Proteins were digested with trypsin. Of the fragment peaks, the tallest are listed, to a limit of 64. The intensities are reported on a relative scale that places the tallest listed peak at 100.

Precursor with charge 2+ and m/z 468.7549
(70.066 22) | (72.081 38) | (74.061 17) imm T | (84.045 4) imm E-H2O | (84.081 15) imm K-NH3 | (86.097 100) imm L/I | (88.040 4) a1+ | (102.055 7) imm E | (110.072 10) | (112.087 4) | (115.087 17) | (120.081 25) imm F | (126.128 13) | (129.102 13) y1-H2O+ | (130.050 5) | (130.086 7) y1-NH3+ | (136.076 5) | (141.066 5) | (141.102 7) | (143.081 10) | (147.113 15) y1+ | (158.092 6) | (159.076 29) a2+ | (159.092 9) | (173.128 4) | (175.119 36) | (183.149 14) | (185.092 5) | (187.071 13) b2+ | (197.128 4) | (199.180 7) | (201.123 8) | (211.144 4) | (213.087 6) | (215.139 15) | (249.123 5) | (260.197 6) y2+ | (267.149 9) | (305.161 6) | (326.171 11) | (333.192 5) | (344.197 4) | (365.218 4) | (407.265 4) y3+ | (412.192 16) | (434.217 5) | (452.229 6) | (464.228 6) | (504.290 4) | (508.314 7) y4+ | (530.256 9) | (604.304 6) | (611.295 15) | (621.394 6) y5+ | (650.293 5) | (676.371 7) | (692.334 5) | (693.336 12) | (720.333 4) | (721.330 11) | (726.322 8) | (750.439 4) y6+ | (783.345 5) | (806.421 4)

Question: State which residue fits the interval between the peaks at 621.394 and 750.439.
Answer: The interval measures 129.045 and matches glutamate (E), residue mass 129.043.

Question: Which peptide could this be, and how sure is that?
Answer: DAEITFIK - secure

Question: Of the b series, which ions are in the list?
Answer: b2.

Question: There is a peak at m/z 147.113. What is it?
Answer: It is y1+ at m/z 147.113: the last residue (K), charge 1+.